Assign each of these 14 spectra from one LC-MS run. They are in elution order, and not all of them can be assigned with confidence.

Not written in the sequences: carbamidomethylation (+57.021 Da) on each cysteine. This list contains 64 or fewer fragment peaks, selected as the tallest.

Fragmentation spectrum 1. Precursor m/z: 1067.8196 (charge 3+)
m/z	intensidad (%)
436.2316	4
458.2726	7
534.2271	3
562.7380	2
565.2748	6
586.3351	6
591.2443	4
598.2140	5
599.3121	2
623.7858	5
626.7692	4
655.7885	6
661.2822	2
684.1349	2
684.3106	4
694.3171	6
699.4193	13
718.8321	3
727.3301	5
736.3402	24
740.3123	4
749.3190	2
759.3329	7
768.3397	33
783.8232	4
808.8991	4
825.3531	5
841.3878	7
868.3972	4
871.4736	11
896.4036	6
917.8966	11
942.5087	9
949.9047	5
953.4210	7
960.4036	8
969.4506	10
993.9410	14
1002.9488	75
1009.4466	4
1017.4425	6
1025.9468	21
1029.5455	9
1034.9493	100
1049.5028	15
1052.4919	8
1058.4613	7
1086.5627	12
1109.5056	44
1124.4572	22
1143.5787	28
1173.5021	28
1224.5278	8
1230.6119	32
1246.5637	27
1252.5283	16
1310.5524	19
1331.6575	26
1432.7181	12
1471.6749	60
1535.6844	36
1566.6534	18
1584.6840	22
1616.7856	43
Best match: RHASFSCYDGASGTSPSTTSGGSAGDLGAPVSR isolated at M+1, 0.99
Monoisotopic mass: 3199.4225 Da; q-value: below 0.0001
Peak assignments: 436.2316 is y9(2+); 458.2726 is y4; 562.7380 is b9(2+); 586.3351 is y6; 591.2443 is b10(2+); 599.3121 is b5; 626.7692 is b11(2+); 661.2822 is b12-H2O(2+); 699.4193 is y7; 740.3123 is b14-H2O(2+); 749.3190 is b14(2+); 783.8232 is b15-H2O(2+); 808.8991 is y18(2+); 871.4736 is y9; 942.5087 is y10; 1009.4466 is b8; 1029.5455 is y11; 1086.5627 is y12; 1124.4572 is b9; 1143.5787 is y13; 1224.5278 is a11; 1230.6119 is y14; 1252.5283 is b11; 1331.6575 is y15; 1432.7181 is y16; 1566.6534 is b15-H2O; 1584.6840 is b15; 1616.7856 is y18

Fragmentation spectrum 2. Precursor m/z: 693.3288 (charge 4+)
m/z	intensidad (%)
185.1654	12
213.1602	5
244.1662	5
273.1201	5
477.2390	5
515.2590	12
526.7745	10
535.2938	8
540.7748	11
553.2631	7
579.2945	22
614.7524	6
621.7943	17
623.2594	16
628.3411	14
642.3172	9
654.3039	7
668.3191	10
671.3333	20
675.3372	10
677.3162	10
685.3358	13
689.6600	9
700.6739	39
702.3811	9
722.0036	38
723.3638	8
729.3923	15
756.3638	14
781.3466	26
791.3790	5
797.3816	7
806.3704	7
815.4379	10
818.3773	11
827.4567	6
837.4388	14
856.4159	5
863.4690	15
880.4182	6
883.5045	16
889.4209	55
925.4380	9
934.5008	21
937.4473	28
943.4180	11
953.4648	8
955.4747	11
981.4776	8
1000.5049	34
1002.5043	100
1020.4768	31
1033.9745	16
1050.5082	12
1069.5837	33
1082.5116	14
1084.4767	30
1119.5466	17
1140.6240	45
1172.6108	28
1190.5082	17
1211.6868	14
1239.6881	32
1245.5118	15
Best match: none found

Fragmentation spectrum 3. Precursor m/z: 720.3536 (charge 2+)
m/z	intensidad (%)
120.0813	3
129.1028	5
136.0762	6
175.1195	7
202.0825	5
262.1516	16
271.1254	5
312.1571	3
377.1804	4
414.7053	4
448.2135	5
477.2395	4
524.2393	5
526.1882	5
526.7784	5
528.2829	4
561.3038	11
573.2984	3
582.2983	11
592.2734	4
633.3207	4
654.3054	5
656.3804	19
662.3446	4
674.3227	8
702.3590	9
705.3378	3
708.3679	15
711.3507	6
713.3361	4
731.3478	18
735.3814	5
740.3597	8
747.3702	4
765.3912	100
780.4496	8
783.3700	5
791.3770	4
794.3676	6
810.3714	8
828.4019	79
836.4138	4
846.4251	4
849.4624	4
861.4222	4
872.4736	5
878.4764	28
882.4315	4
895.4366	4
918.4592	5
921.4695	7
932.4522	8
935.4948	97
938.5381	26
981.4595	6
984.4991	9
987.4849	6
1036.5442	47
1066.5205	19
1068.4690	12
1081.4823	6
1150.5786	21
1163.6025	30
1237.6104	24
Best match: SNSNTGIGFLADSR isolated at M+1, 0.99
Monoisotopic mass: 1437.6848 Da; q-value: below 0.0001
Peak assignments: 120.0813 is immonium F; 175.1195 is y1; 202.0825 is b2; 262.1516 is y2; 377.1804 is y3; 448.2135 is y4; 561.3038 is y5; 708.3679 is y6; 765.3912 is y7; 878.4764 is y8; 918.4592 is y9-NH3; 935.4948 is y9; 1036.5442 is y10; 1150.5786 is y11; 1237.6104 is y12

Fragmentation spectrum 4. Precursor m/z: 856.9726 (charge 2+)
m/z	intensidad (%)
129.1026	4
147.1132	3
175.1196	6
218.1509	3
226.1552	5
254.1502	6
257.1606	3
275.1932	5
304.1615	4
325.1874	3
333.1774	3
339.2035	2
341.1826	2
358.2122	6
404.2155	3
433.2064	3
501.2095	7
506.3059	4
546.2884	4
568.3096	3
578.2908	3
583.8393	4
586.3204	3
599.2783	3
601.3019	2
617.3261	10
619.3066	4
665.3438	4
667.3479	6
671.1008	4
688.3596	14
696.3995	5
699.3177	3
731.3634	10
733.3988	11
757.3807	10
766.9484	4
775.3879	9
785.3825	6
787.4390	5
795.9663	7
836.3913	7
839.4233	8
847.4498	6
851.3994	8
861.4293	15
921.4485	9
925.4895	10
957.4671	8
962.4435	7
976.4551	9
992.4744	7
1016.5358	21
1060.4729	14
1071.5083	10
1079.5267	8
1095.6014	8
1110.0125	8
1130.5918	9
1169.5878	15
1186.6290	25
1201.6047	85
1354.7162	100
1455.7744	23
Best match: KQTPAGLSAAVAAAAADAK isolated at M+1, 0.99
Monoisotopic mass: 1710.9264 Da; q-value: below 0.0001
Peak assignments: 129.1026 is y1-H2O; 147.1132 is y1; 218.1509 is y2; 257.1606 is b2; 333.1774 is y3; 339.2035 is int(PAGL); 341.1826 is b3-NH3; 358.2122 is b3; 404.2155 is y4; 546.2884 is y6; 583.8393 is b13(2+); 617.3261 is y7; 688.3596 is y8; 696.3995 is b7; 787.4390 is y9; 847.4498 is precursor-H2O(2+); 1016.5358 is y12; 1095.6014 is b12; 1186.6290 is y14; 1354.7162 is y16; 1455.7744 is y17

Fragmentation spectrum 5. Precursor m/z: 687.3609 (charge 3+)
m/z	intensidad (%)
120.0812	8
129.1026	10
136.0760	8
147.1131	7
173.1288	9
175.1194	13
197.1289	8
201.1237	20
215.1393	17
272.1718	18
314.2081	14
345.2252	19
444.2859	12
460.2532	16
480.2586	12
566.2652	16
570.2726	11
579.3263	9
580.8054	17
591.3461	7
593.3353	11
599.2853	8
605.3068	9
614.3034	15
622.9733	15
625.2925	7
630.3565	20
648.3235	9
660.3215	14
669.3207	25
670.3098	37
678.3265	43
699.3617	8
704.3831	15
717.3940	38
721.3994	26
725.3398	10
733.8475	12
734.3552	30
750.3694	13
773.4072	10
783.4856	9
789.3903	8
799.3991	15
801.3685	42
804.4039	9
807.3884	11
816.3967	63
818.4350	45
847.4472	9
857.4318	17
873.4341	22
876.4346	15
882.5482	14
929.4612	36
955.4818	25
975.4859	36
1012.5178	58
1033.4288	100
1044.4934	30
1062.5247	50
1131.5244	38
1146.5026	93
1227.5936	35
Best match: SLLIFQESGAGHTSPTVASR isolated at M+2, 0.99
Monoisotopic mass: 2057.0542 Da; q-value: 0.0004; Source protein: Uncharacterized protein (BN1205_063750, V4YWA1)
Peak assignments: 120.0812 is immonium F; 173.1288 is a2; 175.1194 is y1; 201.1237 is b2; 314.2081 is b3; 605.3068 is y13-H2O(2+); 614.3034 is y13(2+); 630.3565 is y6; 670.3098 is y14-NH3(2+); 717.3940 is y7; 733.8475 is y15-H2O(2+); 734.3552 is y15-NH3(2+); 807.3884 is y16-H2O(2+); 816.3967 is y16(2+); 818.4350 is y8; 929.4612 is y18(2+); 955.4818 is y9; 1012.5178 is y10; 1227.5936 is y13

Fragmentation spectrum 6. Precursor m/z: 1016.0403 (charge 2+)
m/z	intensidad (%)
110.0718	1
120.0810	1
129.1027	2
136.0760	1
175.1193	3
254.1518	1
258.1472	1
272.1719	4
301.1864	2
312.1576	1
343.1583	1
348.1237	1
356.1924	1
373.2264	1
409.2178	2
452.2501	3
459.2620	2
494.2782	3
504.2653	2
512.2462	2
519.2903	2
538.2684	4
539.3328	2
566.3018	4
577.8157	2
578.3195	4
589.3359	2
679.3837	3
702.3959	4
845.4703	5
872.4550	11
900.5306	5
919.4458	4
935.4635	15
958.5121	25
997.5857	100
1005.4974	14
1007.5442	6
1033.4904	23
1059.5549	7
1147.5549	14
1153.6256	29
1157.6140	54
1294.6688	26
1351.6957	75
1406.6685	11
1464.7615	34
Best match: GGPPSGLLGHCPPTLAFVPR isolated at M+1, 0.99
Monoisotopic mass: 2029.0568 Da; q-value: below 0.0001; Source protein: RNA binding protein, putative (BN1205_107270, B9PZC9)
Peak assignments: 110.0718 is immonium H; 120.0810 is immonium F; 175.1193 is y1; 258.1472 is int(SGL); 272.1719 is y2; 452.2501 is int(PPSGL); 566.3018 is b7; 679.3837 is b8; 900.5306 is y8; 958.5121 is y18(2+); 997.5857 is y9; 1005.4974 is a11; 1033.4904 is b11; 1157.6140 is y10; 1294.6688 is y11; 1351.6957 is y12; 1464.7615 is y13

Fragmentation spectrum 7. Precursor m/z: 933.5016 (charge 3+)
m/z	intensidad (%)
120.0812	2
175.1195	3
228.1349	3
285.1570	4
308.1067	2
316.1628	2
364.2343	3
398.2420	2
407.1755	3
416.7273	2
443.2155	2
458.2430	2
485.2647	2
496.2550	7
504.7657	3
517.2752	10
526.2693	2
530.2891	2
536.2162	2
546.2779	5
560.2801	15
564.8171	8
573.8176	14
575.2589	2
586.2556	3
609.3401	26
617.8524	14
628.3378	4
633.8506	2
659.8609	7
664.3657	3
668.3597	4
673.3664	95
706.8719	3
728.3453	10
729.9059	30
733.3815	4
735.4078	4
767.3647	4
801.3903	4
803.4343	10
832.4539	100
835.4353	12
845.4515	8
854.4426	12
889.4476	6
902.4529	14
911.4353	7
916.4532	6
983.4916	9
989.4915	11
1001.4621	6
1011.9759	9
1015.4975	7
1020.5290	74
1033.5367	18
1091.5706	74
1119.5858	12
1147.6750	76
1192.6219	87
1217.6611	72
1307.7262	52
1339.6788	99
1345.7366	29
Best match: LLHAERDPTLAQLFTASTPSVSSSLR isolated at M+1, 0.99
Monoisotopic mass: 2796.4770 Da; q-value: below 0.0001; Source protein: Peptidase C78 domain-containing protein (BN1205_038270, B9Q0L1)
Peak assignments: 120.0812 is immonium F; 175.1195 is y1; 364.2343 is b3; 416.7273 is y8(2+); 458.2430 is b8-NH3(2+); 517.2752 is b9(2+); 546.2779 is y11(2+); 564.8171 is b10-H2O(2+); 573.8176 is b10(2+); 609.3401 is b11(2+); 664.3657 is b12-H2O(2+); 673.3664 is b12(2+); 729.9059 is b13(2+); 735.4078 is y7; 803.4343 is b14(2+); 832.4539 is y8; 835.4353 is b7; 845.4515 is b15-NH3(2+); 1020.5290 is y10; 1033.5367 is b9; 1091.5706 is y11; 1192.6219 is y12; 1217.6611 is b11; 1339.6788 is y13; 1345.7366 is b12

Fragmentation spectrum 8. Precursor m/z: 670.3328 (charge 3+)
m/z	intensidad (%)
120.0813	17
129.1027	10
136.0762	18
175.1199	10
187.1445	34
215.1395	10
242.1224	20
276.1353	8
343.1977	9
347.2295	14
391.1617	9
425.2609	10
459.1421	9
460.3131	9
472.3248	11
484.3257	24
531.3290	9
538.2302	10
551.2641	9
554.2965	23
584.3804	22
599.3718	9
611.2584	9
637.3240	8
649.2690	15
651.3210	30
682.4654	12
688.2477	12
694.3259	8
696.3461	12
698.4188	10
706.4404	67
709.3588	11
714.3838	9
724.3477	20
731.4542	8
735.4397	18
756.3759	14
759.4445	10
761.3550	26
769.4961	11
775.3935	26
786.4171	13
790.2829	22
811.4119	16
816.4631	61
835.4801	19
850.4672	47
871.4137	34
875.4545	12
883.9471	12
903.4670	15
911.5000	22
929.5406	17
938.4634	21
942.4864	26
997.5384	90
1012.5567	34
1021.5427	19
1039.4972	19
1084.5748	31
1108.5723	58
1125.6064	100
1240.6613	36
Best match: SGPMTDITEM(ox)LGLDKLDR isolated at M+1, 0.55; alternatively SGPM(ox)TDITEMLGLDKLDR isolated at M+1, 0.35
Source protein: Uncharacterized protein (BN1205_053590, B9QHJ0)
Peak assignments (top candidate): 175.1199 is y1; 531.3290 is y4; 759.4445 is y6; 816.4631 is y7; 883.9471 is y15(2+); 929.5406 is y8

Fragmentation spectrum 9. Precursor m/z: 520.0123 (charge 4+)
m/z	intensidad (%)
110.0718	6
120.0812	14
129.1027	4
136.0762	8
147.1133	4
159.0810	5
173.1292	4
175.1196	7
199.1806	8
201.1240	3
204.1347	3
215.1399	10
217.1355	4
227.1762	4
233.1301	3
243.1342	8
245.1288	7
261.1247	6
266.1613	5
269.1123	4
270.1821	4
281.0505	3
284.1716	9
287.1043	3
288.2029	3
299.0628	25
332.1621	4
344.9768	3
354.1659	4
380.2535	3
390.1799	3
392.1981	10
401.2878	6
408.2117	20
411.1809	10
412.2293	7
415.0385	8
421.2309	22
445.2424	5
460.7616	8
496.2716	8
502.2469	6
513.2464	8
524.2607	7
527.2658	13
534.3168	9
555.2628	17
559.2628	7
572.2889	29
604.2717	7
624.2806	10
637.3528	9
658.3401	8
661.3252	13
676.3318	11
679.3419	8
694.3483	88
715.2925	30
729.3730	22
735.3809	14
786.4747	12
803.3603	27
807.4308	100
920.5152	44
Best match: YPFFCAQELLLCIHHK isolated at M+1, 0.99
Monoisotopic mass: 2075.0121 Da; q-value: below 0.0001; Source protein: very-long-chain (3R)-3-hydroxyacyl-CoA dehydratase (BN1205_095400, B6K8J7)
Peak assignments: 110.0718 is immonium H; 120.0812 is immonium F; 129.1027 is y1-H2O; 136.0762 is immonium Y; 147.1133 is y1; 199.1806 is int(LL-CO); 215.1399 is int(EL-CO); 217.1355 is int(PF-CO); 227.1762 is int(LL); 233.1301 is a2; 243.1342 is int(EL); 245.1288 is int(PF); 261.1247 is b2; 266.1613 is y2-H2O; 284.1716 is y2; 390.1799 is b3-H2O; 392.1981 is int(PFF); 411.1809 is int(CIH); 421.2309 is y3; 460.7616 is y7(2+); 527.2658 is a4; 534.3168 is y4; 555.2628 is b4; 694.3483 is y5; 715.2925 is b5; 807.4308 is y6; 920.5152 is y7

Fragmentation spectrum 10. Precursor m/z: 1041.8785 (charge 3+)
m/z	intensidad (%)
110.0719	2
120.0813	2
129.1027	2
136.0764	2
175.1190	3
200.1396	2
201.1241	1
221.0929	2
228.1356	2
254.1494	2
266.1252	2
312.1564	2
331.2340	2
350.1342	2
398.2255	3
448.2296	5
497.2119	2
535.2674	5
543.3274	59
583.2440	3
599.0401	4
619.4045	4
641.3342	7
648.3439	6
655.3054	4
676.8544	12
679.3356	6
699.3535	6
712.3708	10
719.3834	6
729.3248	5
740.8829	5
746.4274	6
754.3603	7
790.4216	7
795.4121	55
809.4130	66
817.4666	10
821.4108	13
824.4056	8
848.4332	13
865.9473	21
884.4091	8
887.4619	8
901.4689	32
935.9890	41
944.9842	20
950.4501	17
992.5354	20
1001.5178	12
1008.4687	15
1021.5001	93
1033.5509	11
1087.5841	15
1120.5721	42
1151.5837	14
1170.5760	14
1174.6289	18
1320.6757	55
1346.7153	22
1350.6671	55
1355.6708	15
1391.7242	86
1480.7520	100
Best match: LFHQELDRELAAGHIASLVAEYDPVATR isolated at M+2, 0.99
Monoisotopic mass: 3120.5992 Da; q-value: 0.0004; Source protein: Putative transmembrane protein (BN1205_004590, B9PPR4)
Peak assignments: 110.0719 is immonium H; 120.0813 is immonium F; 136.0764 is immonium Y; 175.1190 is y1; 201.1241 is int(SL); 266.1252 is int(HQ); 312.1564 is int(DPV); 398.2255 is b3; 543.3274 is y5; 641.3342 is b10(2+); 676.8544 is b11(2+); 712.3708 is b12(2+); 740.8829 is b13(2+); 809.4130 is b14(2+); 821.4108 is y7; 865.9473 is b15(2+); 901.4689 is b16(2+); 935.9890 is b17-H2O(2+); 944.9842 is b17(2+); 950.4501 is y8; 992.5354 is b18-H2O(2+); 1001.5178 is b18(2+); 1021.5001 is y9; 1033.5509 is y20-NH3(2+); 1120.5721 is y10; 1320.6757 is y12; 1391.7242 is y13; 1480.7520 is b13

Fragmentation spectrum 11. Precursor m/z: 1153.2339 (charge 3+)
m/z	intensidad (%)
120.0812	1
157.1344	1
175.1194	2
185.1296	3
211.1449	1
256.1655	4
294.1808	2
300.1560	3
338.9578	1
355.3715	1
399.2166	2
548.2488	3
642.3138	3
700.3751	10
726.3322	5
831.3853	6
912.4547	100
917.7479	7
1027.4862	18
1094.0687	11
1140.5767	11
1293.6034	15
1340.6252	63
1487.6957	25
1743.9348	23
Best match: ALAIDPPVPPPALGFADEDDSLDLDPDTSLHSR isolated at M+1, 0.90
Monoisotopic mass: 3455.6733 Da; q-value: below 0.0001; Source protein: Transmembrane protein (BN1205_062580, A0A0F7V2X0)
Peak assignments: 120.0812 is immonium F; 157.1344 is a2; 175.1194 is y1; 185.1296 is b2; 256.1655 is b3; 294.1808 is int(PPV); 300.1560 is int(AID); 399.2166 is y3; 700.3751 is y6; 912.4547 is y8; 1027.4862 is y9; 1140.5767 is y10; 1340.6252 is y25(2+)

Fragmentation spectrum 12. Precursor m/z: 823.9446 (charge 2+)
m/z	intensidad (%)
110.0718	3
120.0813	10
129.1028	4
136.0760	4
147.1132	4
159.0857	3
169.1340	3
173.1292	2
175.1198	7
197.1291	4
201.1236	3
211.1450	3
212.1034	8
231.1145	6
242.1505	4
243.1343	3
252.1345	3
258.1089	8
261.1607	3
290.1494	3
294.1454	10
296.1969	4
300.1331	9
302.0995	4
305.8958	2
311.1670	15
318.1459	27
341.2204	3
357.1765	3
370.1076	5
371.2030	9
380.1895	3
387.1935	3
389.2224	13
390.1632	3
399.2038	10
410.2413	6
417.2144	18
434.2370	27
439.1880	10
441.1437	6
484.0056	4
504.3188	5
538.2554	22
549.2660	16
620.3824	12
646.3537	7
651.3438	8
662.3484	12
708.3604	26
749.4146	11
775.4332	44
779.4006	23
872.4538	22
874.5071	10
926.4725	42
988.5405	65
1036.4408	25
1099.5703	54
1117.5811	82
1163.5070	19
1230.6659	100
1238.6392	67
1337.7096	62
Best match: (+26)-FGSVLENVIIDGTTR, 0.85
Monoisotopic mass: 1645.8675 Da; Precursor error: +4.3 ppm; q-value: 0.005
Peak assignments: 120.0813 is immonium F; 175.1198 is y1; 231.1145 is b2; 243.1343 is int(LE); 290.1494 is a3; 300.1331 is b3-H2O; 318.1459 is b3; 357.1765 is int(LEN); 389.2224 is a4; 399.2038 is b4-H2O; 417.2144 is b4; 434.2370 is y4; 549.2660 is y5; 662.3484 is y6; 775.4332 is y7; 872.4538 is b8; 874.5071 is y8; 988.5405 is y9; 1099.5703 is y10-H2O; 1117.5811 is y10; 1230.6659 is y11

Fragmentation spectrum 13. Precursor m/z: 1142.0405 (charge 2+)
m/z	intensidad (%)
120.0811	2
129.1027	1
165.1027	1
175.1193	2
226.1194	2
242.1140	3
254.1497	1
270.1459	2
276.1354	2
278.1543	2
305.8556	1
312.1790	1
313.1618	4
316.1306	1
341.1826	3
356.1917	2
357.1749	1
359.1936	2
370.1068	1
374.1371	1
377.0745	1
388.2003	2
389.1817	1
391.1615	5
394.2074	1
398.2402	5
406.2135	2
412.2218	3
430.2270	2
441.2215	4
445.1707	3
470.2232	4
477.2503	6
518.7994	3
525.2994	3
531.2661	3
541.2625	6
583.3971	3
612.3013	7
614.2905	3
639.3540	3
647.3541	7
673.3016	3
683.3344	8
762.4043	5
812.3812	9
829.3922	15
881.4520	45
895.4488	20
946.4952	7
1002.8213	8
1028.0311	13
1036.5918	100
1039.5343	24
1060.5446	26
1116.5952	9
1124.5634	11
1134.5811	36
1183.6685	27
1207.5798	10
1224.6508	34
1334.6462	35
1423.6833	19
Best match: FQDWEEISSVDLADAVAQMK isolated at M+1, 0.90
Monoisotopic mass: 2281.0573 Da; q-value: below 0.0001; Source protein: GPI-anchor transamidase, putative (BN1205_056145, V4Z8A7)
Peak assignments: 120.0811 is immonium F; 129.1027 is y1-H2O; 276.1354 is b2; 278.1543 is y2; 374.1371 is b3-NH3; 388.2003 is y3-H2O; 389.1817 is y3-NH3; 391.1615 is b3; 406.2135 is y3; 477.2503 is y4; 531.2661 is y10(2+); 647.3541 is y6; 946.4952 is y9; 1334.6462 is y13

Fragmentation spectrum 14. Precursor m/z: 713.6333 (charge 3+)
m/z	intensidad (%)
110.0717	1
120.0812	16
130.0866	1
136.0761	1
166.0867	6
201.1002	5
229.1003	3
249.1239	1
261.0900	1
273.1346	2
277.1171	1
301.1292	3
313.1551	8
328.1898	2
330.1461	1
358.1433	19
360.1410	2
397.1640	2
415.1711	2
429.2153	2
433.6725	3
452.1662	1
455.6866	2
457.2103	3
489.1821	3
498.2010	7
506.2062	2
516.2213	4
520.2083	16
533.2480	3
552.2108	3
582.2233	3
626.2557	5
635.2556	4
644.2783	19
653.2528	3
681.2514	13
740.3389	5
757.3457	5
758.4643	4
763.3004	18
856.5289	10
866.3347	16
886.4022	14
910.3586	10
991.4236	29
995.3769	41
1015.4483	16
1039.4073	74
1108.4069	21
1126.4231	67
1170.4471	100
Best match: HYNTQIEEMPMEVAEFF plus an aluminium ion in place of three protons (+23.958 Da), site not determined, 0.90
Source protein: RNA helicase (BN1205_001330, A0A0F7VFL4)
Peak assignments: 110.0717 is immonium H; 120.0812 is immonium F; 136.0761 is immonium Y; 166.0867 is y1; 229.1003 is int(MP); 249.1239 is int(EF-CO); 261.0900 is int(EM); 273.1346 is a2; 277.1171 is int(EF); 301.1292 is b2; 313.1551 is y2; 358.1433 is int(EMP); 360.1410 is int(MPM); 397.1640 is b3-H2O; 415.1711 is b3; 455.6866 is b7(2+); 457.2103 is int(PMEV); 489.1821 is int(EMPM); 516.2213 is b4; 520.2083 is b8(2+); 644.2783 is b5; 740.3389 is b6-NH3; 910.3586 is b7; 1039.4073 is b8; 1170.4471 is b9

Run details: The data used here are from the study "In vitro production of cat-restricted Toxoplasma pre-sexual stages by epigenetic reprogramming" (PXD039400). The study covers Homo sapiens and Toxoplasma gondii RH. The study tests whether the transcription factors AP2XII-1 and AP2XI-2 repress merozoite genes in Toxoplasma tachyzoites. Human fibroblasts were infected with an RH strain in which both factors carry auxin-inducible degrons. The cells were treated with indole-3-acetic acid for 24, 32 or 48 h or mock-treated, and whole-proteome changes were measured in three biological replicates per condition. Sample conditions: strain: RH AP2XII-1 mAID / AP2XI-2 mAID; material: infected human foreskin fibroblast cells; genotype: AP2XII-1 and AP2XI-2 conditional double knockdown (auxin-inducible degron); treatment: indole-3-acetic acid (AP2 depletion); time: 48 h; medium: DMEM with 10% fetal bovine serum. The protease here was trypsin. Acquisition instrument: Q Exactive HF.